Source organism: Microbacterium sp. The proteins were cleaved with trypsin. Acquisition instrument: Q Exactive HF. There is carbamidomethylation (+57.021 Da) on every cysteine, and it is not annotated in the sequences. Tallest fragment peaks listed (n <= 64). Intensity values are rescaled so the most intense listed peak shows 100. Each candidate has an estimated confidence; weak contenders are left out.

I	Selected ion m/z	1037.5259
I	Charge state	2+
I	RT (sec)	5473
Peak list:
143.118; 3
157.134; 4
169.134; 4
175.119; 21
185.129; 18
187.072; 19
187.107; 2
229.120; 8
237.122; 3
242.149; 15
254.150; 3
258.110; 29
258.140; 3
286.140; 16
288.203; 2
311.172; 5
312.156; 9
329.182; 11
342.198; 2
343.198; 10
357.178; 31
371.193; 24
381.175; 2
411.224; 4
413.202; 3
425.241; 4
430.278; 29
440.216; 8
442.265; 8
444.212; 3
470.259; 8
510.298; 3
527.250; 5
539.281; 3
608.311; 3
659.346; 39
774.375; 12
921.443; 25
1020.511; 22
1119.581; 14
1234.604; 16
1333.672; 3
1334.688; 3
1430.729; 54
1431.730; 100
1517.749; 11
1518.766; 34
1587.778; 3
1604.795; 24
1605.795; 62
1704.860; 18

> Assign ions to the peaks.
175.119 y1, 288.203 y2, 430.278 y4, 659.346 y7, 774.375 y8, 921.443 y9, 1020.511 y10, 1119.581 y11, 1234.604 y12, 1333.672 y13, 1430.729 y14, 1517.749 y15, 1604.795 y16, 185.129 b2, 242.149 b3, 371.193 b4, 470.259 b5, 1587.778 y16-NH3, 539.281 b6-H2O, 157.134 a2, 343.198 a4, 442.265 a5, 187.072 internal-GE, 187.107 internal-VS, 229.120 internal-EV, 258.110 internal-AGE, 286.140 internal-GEV, 312.156 internal-PVD, 357.178 internal-AGEV, 411.224 internal-PVDV

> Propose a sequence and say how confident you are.
IAGEVSSPVDVVFDGGDAALR
Confidence: high, 99%
Alternatives: none

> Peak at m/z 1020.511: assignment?
Identity of m/z 1020.511: y10 - the last 10 residues (VFDGGDAALR), charge 1+.

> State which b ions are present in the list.
b2, b3, b4 and b5.